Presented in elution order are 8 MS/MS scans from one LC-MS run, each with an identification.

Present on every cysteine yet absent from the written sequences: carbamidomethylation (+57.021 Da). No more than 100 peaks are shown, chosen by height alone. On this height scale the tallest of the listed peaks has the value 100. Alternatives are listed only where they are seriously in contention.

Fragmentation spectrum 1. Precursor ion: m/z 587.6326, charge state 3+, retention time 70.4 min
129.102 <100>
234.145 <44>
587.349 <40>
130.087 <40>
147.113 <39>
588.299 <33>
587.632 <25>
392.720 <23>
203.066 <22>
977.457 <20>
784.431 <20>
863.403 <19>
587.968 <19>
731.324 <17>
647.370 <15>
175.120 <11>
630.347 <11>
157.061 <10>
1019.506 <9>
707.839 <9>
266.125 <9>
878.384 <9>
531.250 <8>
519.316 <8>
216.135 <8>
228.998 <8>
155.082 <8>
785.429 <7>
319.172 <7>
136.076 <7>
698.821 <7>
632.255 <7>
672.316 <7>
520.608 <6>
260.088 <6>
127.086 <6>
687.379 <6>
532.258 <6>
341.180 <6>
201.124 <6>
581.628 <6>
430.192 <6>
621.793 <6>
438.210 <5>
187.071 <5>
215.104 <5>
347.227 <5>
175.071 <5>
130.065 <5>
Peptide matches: {"SDGEKDVFVHQTAISK": "high, 99%"}
Neutral mass: 1759.876 Da
Residues whose order the peaks leave open: S1-D2, E4-D6
Peak labels: y(1)-H2O+ (129.102); y(1)-NH3+ (130.087); y(1)+ (147.113); a(2)+ (175.071); internal GE (187.071); y(4)-NH3++ (201.124); b(2)+ (203.066); internal DV (215.104); y(2)-H2O+ (216.135); y(2)+ (234.145); b(3)+ (260.088); internal HQ (266.125); y(3)+ (347.227); y(7)++ (392.720); internal DGEK (430.192); internal HQTA (438.210); y(5)+ (519.316); parent-H2O+++ (581.628); parent+++ (587.632); parent+++ M+1 (587.968); parent+++ M+2 (588.299); b(11)++ (621.793); y(6)-NH3+ (630.347); b(6)+ (632.255); y(6)+ (647.370); b(12)++ (672.316); b(13)-H2O++ (698.821); b(13)++ (707.839); b(7)+ (731.324); y(7)+ (784.431); y(7)+ M+1 (785.429); b(8)+ (878.384); b(9)+ (977.457)

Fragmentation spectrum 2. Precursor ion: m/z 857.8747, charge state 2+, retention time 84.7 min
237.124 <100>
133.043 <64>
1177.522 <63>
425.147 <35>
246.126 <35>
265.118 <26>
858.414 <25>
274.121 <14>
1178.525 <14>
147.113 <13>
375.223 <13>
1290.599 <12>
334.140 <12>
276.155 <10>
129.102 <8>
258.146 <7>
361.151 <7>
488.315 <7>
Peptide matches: {"TYCLSDDDQEIVEK": "high, 99%"}
Neutral mass: 1713.735 Da
Residues whose order the peaks leave open: T1-Y2, S5-I11
Peak labels: y(1)-H2O+ (129.102); immonium C(cam) (133.043); y(1)+ (147.113); a(2)+ (237.124); internal CL-CO (246.126); y(2)-H2O+ (258.146); b(2)+ (265.118); internal CL (274.121); y(2)+ (276.155); internal CLS (361.151); y(3)+ (375.223); b(3)+ (425.147); y(10)+ (1177.522); y(10)+ M+1 (1178.525); y(11)+ (1290.599)

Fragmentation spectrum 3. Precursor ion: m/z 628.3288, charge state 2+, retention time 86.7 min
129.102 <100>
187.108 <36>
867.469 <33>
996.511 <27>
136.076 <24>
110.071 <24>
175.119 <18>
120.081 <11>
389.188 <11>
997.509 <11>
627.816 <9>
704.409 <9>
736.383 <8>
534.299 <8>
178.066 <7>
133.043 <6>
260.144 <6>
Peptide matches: {"MKEYGIPYVR": "high, 99%"}
Neutral mass: 1254.643 Da
Residues whose order the peaks leave open: M1-K2, G5-I6, P7-V9
Peak labels: immonium Y (136.076); y(1)+ (175.119); b(2)+ (260.144); b(3)+ (389.188); y(4)+ (534.299); y(6)+ (704.409); y(7)+ (867.469); y(8)+ (996.511); y(8)+ M+1 (997.509)

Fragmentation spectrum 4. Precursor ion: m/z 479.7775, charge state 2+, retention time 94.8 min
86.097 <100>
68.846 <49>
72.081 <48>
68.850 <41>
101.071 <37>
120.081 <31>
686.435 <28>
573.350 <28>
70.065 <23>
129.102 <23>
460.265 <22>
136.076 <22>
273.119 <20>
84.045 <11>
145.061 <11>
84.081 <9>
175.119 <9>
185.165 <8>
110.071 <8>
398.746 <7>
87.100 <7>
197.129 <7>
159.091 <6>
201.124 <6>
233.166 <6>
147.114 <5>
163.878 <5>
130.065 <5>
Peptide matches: {"SGQILWVR": "high, 99%"}
Neutral mass: 957.540 Da
Residues whose order the peaks leave open: S1-G2, W6-V7
Peak labels: immonium V (72.081); immonium Q-NH3 (84.045); immonium L/I (86.097); immonium L/I M+1 (87.100); immonium Q (101.071); b(2)+ (145.061); immonium W (159.091); y(1)+ (175.119); b(3)+ (273.119); y(3)+ (460.265); y(4)+ (573.350); y(5)+ (686.435)

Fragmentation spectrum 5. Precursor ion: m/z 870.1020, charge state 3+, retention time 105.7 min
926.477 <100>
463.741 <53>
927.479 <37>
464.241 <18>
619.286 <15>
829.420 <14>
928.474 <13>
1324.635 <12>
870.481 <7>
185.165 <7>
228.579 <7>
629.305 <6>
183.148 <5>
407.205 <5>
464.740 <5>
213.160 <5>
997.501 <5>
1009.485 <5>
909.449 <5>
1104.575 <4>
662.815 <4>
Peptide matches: {"LTNAEEHLTISDVSTAPPIPDTMR": "fairly high, 90%"}
Neutral mass: 2607.284 Da
Residues whose order the peaks leave open: L1-T9, I10-D12, V13-T15, P18-I19, P20-D21, T22-R24
Peak labels: y(3)+ (407.205); y(8)++ (463.741); y(8)++ M+1 (464.241); y(8)++ M+2 (464.740); y(5)+ (619.286); b(12)++ (662.815); y(7)+ (829.420); y(8)-NH3+ (909.449); y(8)+ (926.477); y(8)+ M+1 (927.479); y(9)+ (997.501); b(9)+ (1009.485); b(10)-H2O+ (1104.575); b(12)+ (1324.635)

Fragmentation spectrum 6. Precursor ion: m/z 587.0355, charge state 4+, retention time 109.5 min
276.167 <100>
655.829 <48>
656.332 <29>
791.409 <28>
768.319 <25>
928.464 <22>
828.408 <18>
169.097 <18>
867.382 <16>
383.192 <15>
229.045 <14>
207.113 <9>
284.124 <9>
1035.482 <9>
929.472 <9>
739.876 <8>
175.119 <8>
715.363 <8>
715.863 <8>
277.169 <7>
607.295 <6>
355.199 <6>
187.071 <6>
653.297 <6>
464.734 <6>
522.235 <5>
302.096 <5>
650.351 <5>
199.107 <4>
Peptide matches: {"FKFDDDVPAPGEVHGLVMDTR": "high, 99%"}
Neutral mass: 2344.113 Da
Residues whose order the peaks leave open: F1-K2, F3-D5, P8-A9, G11-V13, G15-V17, M18-T20
Peak labels: internal PA (169.097); y(1)+ (175.119); internal GE (187.071); b(2)+ (276.167); b(2)+ M+1 (277.169); internal PGE (284.124); internal DVPA (383.192); y(8)++ (464.734); y(4)+ (522.235); y(11)++ (607.295); b(5)+ (653.297); y(12)++ (655.829); y(12)++ M+1 (656.332); y(14)++ (739.876); b(6)+ (768.319); y(7)+ (791.409); b(7)+ (867.382); y(8)+ (928.464); y(8)+ M+1 (929.472); b(9)+ (1035.482)

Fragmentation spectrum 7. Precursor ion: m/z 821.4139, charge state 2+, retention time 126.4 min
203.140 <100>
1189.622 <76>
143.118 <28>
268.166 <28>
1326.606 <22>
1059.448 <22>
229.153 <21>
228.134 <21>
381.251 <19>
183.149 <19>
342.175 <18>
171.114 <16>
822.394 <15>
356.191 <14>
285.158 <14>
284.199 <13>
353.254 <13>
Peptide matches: {"GINACGIEDEPIGILA": "fairly high, 90%"}
Neutral mass: 1640.813 Da
Residues whose order the peaks leave open: G1-I2, C5-E10, P11-G13, L15-A16
Peak labels: a(2)+ (143.118); b(2)+ (171.114); y(2)+ (203.140); internal IN (228.134); internal PIG (268.166); internal IGI (284.199); b(3)+ (285.158); b(4)+ (356.191); internal PIGI (381.251); b(10)+ (1059.448); b(13)+ (1326.606)

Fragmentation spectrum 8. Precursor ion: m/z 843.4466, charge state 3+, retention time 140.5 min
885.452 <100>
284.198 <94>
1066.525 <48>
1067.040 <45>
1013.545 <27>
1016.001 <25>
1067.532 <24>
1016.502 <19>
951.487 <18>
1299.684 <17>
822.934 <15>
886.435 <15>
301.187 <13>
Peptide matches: {"LGILTEEQFAQWVKPENMLGPK": "fairly high, 90%"}
Neutral mass: 2527.318 Da
Residues whose order the peaks leave open: L1-I3, E7-Q8, F9-V13, P15-L19, G20-K22
Peak labels: b(3)+ (284.198); y(3)+ (301.187); y(14)++ (822.934); y(8)+ (885.452); y(16)++ (951.487); y(9)+ (1013.545); y(17)++ (1016.001); y(17)++ M+1 (1016.502); y(18)++ (1066.525)

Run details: Sampled organism(s): Caenorhabditis elegans. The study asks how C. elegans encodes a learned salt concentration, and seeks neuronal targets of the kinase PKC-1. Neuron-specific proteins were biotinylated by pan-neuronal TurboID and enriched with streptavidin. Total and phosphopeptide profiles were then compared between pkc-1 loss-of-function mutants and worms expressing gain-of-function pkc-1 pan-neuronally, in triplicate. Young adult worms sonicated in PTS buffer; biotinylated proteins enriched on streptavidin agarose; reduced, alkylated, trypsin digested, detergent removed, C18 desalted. The sample: material: whole animals, neuronal proteins labelled by TurboID; genotype: pan-neuronal pkc-1(A160E) gain of function; pan-neuronal TurboID; time: young adult; extract: streptavidin-enriched proteins, total peptides. The digestion used trypsin. Which instrument and fragmentation? Q Exactive HF and HCD.